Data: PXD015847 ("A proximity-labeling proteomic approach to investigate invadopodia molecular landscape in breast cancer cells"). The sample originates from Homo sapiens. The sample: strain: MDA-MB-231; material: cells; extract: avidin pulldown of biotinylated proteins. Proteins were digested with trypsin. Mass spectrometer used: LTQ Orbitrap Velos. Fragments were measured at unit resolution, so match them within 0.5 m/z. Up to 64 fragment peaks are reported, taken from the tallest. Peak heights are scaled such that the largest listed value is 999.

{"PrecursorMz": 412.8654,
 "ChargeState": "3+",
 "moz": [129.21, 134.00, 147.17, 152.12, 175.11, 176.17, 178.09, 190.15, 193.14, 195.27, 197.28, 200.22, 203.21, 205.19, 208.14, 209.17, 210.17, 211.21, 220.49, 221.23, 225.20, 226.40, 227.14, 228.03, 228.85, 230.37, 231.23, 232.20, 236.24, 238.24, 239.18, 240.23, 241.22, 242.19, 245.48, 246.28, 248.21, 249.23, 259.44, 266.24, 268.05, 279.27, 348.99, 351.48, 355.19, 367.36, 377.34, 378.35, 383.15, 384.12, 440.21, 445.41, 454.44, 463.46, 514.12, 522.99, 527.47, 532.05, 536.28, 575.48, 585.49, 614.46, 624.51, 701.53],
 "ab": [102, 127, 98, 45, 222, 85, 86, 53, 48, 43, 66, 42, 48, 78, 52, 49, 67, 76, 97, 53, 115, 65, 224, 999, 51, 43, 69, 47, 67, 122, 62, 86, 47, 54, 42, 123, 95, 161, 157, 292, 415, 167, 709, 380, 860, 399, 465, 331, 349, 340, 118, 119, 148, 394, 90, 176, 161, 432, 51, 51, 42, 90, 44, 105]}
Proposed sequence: SSHSHSSSHKR 99%
Modified residues: none
Formula: C48H77N21O18
Precursor error: -0.9 ppm
Explained intensity: 30%
Protein match: FERM domain-containing protein 4A (FRMD4A, Q9P2Q2)
Residues: 627-637
Protein's organism: Homo sapiens
Neutral mass: 1235.574 Da
Order not shown by the fragments: S2-H3, S4-H5, H9-R11
Labelled peaks: 147.17 a2 | 175.11 y1 or b2 | 351.48 y6^2+ | 355.19 y9^3+ or b10^3+ | 440.21 y3 | 454.44 y8-H2O^2+ | 463.46 y8^2+ | 522.99 b10-H2O^2+ or y9-H2O^2+ | 527.47 y4 | 532.05 y9^2+ or b10^2+ | 536.28 b5 | 575.48 y10^2+ | 614.46 y5 | 701.53 y6